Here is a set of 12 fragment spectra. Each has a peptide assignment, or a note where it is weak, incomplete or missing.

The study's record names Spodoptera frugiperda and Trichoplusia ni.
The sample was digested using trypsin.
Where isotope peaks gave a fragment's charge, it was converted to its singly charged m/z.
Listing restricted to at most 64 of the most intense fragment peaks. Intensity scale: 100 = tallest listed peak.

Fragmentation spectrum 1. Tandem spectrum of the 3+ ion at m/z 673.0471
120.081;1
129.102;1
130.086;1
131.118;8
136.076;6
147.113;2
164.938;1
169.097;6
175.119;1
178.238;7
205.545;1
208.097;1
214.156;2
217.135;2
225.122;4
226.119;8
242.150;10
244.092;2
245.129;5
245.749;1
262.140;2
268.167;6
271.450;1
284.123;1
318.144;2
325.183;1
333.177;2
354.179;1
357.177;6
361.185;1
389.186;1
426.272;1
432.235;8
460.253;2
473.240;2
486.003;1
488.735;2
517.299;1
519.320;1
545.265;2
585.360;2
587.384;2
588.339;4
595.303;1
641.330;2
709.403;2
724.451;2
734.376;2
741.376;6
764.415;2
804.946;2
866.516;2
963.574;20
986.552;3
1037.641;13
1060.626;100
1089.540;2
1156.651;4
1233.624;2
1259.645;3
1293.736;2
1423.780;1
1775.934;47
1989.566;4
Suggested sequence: YGPAVLDQLPPAAHLVISR [90%]
Residues the ladder does not order: Y1-P3, V5-L9, L15-S18
Peak identities: 175.12 [y1], 587.38 [y5], 724.45 [y6], 866.52 [y8], 963.57 [y9], 1060.63 [y10], 318.14 [b3], 389.19 [b4], 245.13 [y2-NH3], 361.19 [a4], 169.10 [internal PA], 214.16 [internal QL-CO], 226.12 [internal GPA], 242.15 [internal QL], 244.09 [internal DQ], 268.17 [internal PAV], 357.18 [internal LDQ], 136.08 [imm(Y)]

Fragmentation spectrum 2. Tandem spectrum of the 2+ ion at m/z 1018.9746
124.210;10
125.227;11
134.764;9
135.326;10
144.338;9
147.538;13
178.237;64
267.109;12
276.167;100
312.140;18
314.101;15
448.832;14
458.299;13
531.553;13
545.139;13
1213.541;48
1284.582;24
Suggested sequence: FKSQGGAQVMEFC(cam)PHGTR [60%]
Peak identities: 276.17 [b2]

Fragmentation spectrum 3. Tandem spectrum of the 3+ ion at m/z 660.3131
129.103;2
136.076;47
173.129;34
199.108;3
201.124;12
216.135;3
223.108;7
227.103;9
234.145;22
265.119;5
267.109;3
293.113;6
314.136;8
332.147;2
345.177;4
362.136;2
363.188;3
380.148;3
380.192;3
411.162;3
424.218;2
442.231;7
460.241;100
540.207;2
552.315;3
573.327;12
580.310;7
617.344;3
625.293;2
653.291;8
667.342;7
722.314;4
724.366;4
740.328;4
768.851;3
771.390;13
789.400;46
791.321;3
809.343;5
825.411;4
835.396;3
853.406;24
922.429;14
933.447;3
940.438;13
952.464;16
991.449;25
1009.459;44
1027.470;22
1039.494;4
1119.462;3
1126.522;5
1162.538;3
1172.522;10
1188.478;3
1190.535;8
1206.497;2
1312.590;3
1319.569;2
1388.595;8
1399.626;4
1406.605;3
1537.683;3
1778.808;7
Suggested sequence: SLLEHSGESSYESLPESK [99%]
Residues the ladder does not order: S1-L2, L3-E4, S17-K18
Peak identities: 234.15 [y2], 363.19 [y3], 460.24 [y4], 573.33 [y5], 789.40 [y7], 952.46 [y8], 1039.49 [y9], 1126.52 [y10], 1312.59 [y12], 1399.63 [y13], 768.85 [y14++], 1778.81 [y16], 201.12 [b2], 580.31 [b5], 667.34 [b6], 724.37 [b7], 853.41 [b8], 940.44 [b9], 1027.47 [b10], 1190.54 [b11], 1319.57 [b12], 1406.61 [b13], 129.10 [y1-H2O], 216.14 [y2-H2O], 345.18 [y3-H2O], 442.23 [y4-H2O], 771.39 [y7-H2O], 835.40 [b8-H2O], 922.43 [b9-H2O], 1009.46 [b10-H2O], 1172.52 [b11-H2O], 1388.60 [b13-H2O], 173.13 [a2], 552.32 [a5], 825.41 [a8], 1162.54 [a11], 199.11 [internal PE-CO], 227.10 [internal PE], 265.12 [internal YE-CO], 267.11 [internal EH], 293.11 [internal YE], 314.14 [internal PES], 362.14 [internal SYE-H2O], 380.15 [internal SYE], 380.19 [internal LEH], 411.16 [internal EHSG], 136.08 [imm(Y)]

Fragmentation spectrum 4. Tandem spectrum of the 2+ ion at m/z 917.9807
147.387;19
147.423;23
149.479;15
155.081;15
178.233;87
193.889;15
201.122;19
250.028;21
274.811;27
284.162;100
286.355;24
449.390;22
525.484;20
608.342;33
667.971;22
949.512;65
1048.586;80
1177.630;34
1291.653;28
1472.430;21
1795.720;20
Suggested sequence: LSTLENEVNNIANYIK [90%]
Residues the ladder does not order: L1-S2, T3-E5, N9-I11, A12-K16
Peak identities: 608.34 [y5], 949.51 [y8], 1048.59 [y9], 1177.63 [y10], 1291.65 [y11], 201.12 [b2], 284.16 [b3-H2O]

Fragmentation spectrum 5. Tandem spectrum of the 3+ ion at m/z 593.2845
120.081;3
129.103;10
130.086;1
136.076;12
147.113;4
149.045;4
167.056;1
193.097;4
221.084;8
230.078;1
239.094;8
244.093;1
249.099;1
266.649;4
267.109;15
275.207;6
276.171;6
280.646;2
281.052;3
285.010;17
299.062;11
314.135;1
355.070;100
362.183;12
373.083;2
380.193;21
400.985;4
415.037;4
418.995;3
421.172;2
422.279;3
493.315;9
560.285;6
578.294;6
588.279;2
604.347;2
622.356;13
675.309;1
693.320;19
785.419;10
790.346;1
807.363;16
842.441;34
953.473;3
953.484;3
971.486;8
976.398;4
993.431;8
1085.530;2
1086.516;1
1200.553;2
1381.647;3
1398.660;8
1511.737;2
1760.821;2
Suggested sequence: HELPTDNEGYEAFKK [99%]
Residues the ladder does not order: H1-E2, P4-T5
Peak identities: 147.11 [y1], 275.21 [y2], 422.28 [y3], 493.32 [y4], 622.36 [y5], 785.42 [y6], 842.44 [y7], 971.49 [y8], 1085.53 [y9], 1200.55 [y10], 1398.66 [y12], 1511.74 [y13], 267.11 [b2], 380.19 [b3], 578.29 [b5], 693.32 [b6], 807.36 [b7], 993.43 [b9], 129.10 [y1-H2O], 130.09 [y1-NH3], 604.35 [y5-H2O], 953.47 [y8-H2O], 249.10 [b2-H2O], 362.18 [b3-H2O], 560.29 [b5-H2O], 280.65 [b5-H2O++], 675.31 [b6-H2O], 976.40 [b9-NH3], 230.08 [internal DN], 244.09 [internal NE], 276.17 [internal FK], 314.14 [internal PTD], 421.17 [internal GYEA], 120.08 [imm(F)], 136.08 [imm(Y)]

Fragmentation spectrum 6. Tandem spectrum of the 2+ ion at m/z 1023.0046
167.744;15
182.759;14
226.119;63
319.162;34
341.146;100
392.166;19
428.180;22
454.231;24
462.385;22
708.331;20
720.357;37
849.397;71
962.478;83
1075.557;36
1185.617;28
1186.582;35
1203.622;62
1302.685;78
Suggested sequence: SDSPQDIVQLLESSNIDGK [90%]
Residues the ladder does not order: S1-I7, S13-I16, D17-K19
Peak identities: 319.16 [y3], 720.36 [y7], 849.40 [y8], 962.48 [y9], 1075.56 [y10], 1203.62 [y11], 1302.69 [y12], 1185.62 [y11-H2O], 1186.58 [y11-NH3], 226.12 [internal PQ], 341.15 [internal PQD], 428.18 [internal DSPQ], 454.23 [internal PQDI]

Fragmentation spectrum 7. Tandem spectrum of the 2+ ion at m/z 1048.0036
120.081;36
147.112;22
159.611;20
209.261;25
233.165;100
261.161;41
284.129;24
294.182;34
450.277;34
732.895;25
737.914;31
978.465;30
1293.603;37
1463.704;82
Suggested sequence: FINEQGLDEAGIDQDGVFK [90%]
Residues the ladder does not order: F1-I2, N3-Q5, G6-L7, D8-D15, G16-V17
Peak identities: 147.11 [y1], 294.18 [y2], 450.28 [y4], 1293.60 [y12], 1463.70 [y14], 261.16 [b2], 233.17 [a2], 120.08 [imm(F)]

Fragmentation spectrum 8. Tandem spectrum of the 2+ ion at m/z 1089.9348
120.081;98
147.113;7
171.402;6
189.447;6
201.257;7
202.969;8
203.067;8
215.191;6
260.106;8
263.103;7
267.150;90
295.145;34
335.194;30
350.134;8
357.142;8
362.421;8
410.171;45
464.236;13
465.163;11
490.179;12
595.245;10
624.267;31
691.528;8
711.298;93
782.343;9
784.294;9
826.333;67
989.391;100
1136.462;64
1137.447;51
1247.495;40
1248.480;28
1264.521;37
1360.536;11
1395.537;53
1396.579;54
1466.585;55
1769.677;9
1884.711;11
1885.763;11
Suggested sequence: FFDSDTAMQFYDSC(cam)ETSK [99%]
Residues the ladder does not order: S4-T6, A7-M8, T16-S17
Peak identities: 147.11 [y1], 335.19 [y3], 464.24 [y4], 624.27 [y5], 711.30 [y6], 826.33 [y7], 989.39 [y8], 1136.46 [y9], 1264.52 [y10], 1466.59 [y12], 1884.71 [y16], 295.15 [b2], 410.17 [b3], 1247.50 [y10-NH3], 267.15 [a2], 203.07 [internal DS], 260.11 [internal MQ], 263.10 [internal FD], 350.13 [internal FDS], 465.16 [internal FDSD], 120.08 [imm(F)]

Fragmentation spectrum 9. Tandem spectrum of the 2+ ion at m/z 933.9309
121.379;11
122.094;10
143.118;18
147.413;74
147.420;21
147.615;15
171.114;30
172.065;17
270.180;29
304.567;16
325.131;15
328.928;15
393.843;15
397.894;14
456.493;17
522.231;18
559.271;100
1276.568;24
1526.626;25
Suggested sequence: AVVASYNQDAGMTPEDAK [90%]
Residues the ladder does not order: A1-V2, S5-Y6, N7-T13, P14-K18
Peak identities: 559.27 [y5], 1276.57 [y12], 1526.63 [y14], 171.11 [b2], 270.18 [b3], 143.12 [a2]

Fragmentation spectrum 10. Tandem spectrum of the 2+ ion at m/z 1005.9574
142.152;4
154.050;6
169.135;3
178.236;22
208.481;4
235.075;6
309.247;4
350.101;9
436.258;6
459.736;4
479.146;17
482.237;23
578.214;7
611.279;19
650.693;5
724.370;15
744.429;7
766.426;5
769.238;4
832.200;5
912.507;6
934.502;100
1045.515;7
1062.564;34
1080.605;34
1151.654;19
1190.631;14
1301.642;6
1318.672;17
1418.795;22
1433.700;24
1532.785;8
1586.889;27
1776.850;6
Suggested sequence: SM(ox)DEVDQQQPLLESYGR [99%]
Residues the ladder does not order: S1-M2, P10-L11, S14-R17
Peak identities: 482.24 [y4], 611.28 [y5], 724.37 [y6], 934.50 [y8], 1062.56 [y9], 1190.63 [y10], 1318.67 [y11], 1433.70 [y12], 1532.79 [y13], 1776.85 [y15], 235.08 [b2], 350.10 [b3], 479.15 [b4], 578.21 [b5], 1045.52 [y9-NH3], 1301.64 [y11-NH3]

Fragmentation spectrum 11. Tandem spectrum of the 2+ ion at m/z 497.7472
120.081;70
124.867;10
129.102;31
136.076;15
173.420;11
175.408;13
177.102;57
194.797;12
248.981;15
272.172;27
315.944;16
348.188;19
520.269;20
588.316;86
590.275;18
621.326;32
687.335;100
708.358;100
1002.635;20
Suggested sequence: (ac)-MISTTANSK [99%]
Residues the ladder does not order: M1-I2, T5-A6, N7-K9
Peak identities: 348.19 [y3], 520.27 [y5], 621.33 [y6], 708.36 [y7], 129.10 [y1-H2O]

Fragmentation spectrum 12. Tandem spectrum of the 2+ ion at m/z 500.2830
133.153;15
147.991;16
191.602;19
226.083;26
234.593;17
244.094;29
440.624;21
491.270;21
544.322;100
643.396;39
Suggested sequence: ENLVGRPSK [90%]
Residues the ladder does not order: E1-N2, G5-K9
Peak identities: 544.32 [y5], 643.40 [y6], 244.09 [b2], 226.08 [b2-H2O], 491.27 [prec-H2O++]